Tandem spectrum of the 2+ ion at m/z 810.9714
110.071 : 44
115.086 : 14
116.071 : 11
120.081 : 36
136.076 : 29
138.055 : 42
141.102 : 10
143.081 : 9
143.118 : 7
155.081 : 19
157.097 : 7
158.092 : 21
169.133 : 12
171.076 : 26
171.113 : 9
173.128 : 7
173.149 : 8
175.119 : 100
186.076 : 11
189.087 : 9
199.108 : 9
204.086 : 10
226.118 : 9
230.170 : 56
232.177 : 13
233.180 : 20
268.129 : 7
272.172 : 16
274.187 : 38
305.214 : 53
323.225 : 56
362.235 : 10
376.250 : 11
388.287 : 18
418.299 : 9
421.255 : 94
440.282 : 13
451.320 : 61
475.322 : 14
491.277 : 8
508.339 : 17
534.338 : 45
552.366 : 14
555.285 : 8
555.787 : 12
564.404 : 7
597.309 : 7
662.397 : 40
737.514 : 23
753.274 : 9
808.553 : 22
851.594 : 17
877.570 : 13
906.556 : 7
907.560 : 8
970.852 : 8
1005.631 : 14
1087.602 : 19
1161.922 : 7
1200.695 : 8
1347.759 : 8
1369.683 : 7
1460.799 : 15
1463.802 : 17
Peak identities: 175.119 [y1] | 421.255 [y3] | 305.214 [whole tag] | 534.338 [y4] | 662.397 [y5] | 274.187 [y2] | 120.081 [immonium F] | 737.514 [b1] | 808.553 [b2] | 158.092 [y1-NH3] | 1087.602 [b4] | 1347.759 [b6] | 1200.695 [b5]
Proposed peptide: (tmtpro)-K(tmtpro)AC(triox)QIFVR, 0.90
Modified residues: a TMTpro tag on the N-terminus, a TMTpro tag on K1 and trioxidation on C3; Monoisotopic mass: 1619.9314 Da; Matched intensity: 39%; Backbone bonds with an ion: 7 of 7; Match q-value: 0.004; Protein: Heterogeneous nuclear ribonucleoprotein M (HNRNPM, P52272); Taxon: Homo sapiens; Precursor neutral mass: 1619.928 Da

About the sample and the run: Sampled organism(s): Homo sapiens. Digested with trypsin. The instrument in this experiment was Orbitrap Exploris 480; ions were fragmented by HCD.